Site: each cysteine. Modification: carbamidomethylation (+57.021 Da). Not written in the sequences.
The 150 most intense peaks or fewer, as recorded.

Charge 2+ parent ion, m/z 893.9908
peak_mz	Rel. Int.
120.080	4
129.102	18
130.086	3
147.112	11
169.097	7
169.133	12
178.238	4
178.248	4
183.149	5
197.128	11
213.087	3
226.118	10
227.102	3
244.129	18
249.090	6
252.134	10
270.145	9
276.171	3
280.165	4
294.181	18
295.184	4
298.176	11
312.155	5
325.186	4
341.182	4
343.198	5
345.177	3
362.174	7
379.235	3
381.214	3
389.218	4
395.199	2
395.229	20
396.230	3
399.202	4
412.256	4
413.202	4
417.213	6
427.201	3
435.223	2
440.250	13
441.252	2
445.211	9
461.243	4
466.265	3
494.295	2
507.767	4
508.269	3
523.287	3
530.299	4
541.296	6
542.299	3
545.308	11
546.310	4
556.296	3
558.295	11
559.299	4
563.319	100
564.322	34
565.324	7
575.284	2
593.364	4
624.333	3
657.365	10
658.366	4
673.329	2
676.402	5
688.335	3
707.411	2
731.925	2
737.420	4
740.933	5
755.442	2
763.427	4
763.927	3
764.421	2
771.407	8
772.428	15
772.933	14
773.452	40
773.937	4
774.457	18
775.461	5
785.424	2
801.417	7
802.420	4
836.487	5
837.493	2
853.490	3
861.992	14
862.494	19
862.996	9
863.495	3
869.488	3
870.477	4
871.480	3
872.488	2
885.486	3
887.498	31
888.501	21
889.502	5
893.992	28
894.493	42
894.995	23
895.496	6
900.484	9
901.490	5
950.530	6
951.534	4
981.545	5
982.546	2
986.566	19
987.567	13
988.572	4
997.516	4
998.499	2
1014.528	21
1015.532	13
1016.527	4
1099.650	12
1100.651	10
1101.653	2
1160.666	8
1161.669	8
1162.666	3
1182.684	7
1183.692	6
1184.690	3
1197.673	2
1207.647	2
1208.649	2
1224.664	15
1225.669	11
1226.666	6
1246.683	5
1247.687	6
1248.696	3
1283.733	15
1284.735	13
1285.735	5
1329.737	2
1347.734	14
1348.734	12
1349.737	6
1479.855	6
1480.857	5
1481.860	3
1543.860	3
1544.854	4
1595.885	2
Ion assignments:
147.112 y1+ +K
294.181 y2+ +F
395.229 y3+ +T
466.265 y4+ +A
563.319 y5+ +P
676.402 y6+ +L
773.452 y7+ +P
887.498 y8+ +N
986.566 y9+ +V
1099.650 y10+ +L
1246.683 y11+ +M[+15.9949]
1347.734 y12+ +T
1543.860 y14+ +PV
772.428 y14++
244.129 b2+ +KD
341.182 b3+ +P
440.250 b4+ +V
541.296 b5+ +T
688.335 b6+ +M[+15.9949]
801.417 b7+ +L
900.484 b8+ +V
1014.528 b9+ +N
507.767 b9++
556.296 b10++ +P
1224.664 b11+ +L
129.102 y1-H2O+
130.086 y1-NH3+
276.171 y2-H2O+
545.308 y5-H2O+
755.442 y7-H2O+
869.488 y8-H2O+
870.477 y8-NH3+
1182.684 y11-CH4SO+
1283.733 y12-CH4SO+
1479.855 y14-CH4SO+
763.427 y14-H2O++
226.118 b2-H2O+
227.102 b2-NH3+
523.287 b5-H2O+
624.333 b6-CH4SO+
737.420 b7-CH4SO+
836.487 b8-CH4SO+
950.530 b9-CH4SO+
1160.666 b11-CH4SO+
1207.647 b11-NH3+
412.256 a4+
872.488 a8+
861.992 p-CH4SO++
885.486 p-NH3++
893.992 p++
169.097 internal PA
169.133 internal PV-CO
197.128 internal PV
213.087 internal DP
249.090 internal TM[+15.9949]
252.134 internal PAT-H2O
270.145 internal PAT
280.165 internal PVT-H2O
298.176 internal PVT
312.155 internal DPV
325.186 internal NPL
362.174 internal TM[+15.9949]L
379.235 internal PLPA
413.202 internal DPVT
417.213 internal PATF
445.211 internal PVTM[+15.9949]
461.243 internal VTM[+15.9949]L
558.295 internal PVTM[+15.9949]L
657.365 internal PVTM[+15.9949]LV
120.080 imm. F
295.184 y2+ iso1
396.230 y3+ iso1
441.252 b4+ iso1
508.269 b9++ iso1
542.299 b5+ iso1
546.310 y5-H2O+ iso1
559.299 internal PVTM[+15.9949]L iso1
564.322 y5+ iso1
565.324 y5+ iso2
658.366 internal PVTM[+15.9949]LV iso1
763.927 y14-H2O++ iso1
772.933 y14++ iso1
774.457 y7+ iso1
775.461 y7+ iso2
802.420 b7+ iso1
837.493 b8-CH4SO+ iso1
862.494 p-CH4SO++ iso1
862.996 p-CH4SO++ iso2
863.495 p-CH4SO++ iso3
871.480 y8-NH3+ iso1
888.501 y8+ iso1
889.502 y8+ iso2
894.493 p++ iso1
894.995 p++ iso2
895.496 p++ iso3
901.490 b8+ iso1
951.534 b9-CH4SO+ iso1
987.567 y9+ iso1
988.572 y9+ iso2
1015.532 b9+ iso1
1016.527 b9+ iso2
1100.651 y10+ iso1
1101.653 y10+ iso2
1161.669 b11-CH4SO+ iso1
1162.666 b11-CH4SO+ iso2
1183.692 y11-CH4SO+ iso1
1184.690 y11-CH4SO+ iso2
1208.649 b11-NH3+ iso1
1225.669 b11+ iso1
1226.666 b11+ iso2
1247.687 y11+ iso1
1248.696 y11+ iso2
1284.735 y12-CH4SO+ iso1
1285.735 y12-CH4SO+ iso2
1348.734 y12+ iso1
1349.737 y12+ iso2
1480.857 y14-CH4SO+ iso1
1481.860 y14-CH4SO+ iso2
1544.854 y14+ iso1
Possible peptides:
#1 KDPVTM[+15.9949]LVNPLPATFK	99%
Modified residues: oxidation on M6
Elemental formula: C82H135N19O23S
Monoisotopic mass: 1785.9699 Da
Precursor error: -1.6 ppm
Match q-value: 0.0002
Measured neutral mass: 1785.967 Da
Order not fixed by the main ion series: K1-D2

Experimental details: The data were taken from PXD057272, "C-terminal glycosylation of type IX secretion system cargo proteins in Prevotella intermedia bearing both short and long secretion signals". Sample source (organism): Prevotella intermedia ATCC 25611 = DSM 20706. The sample: strain: ATCC 25611; medium: brain-heart infusion and tryptic soy broth with hemin, vitamin K and cysteine; time: 24 h growth. The digestion used trypsin. Acquisition: HCD on Orbitrap Fusion Lumos.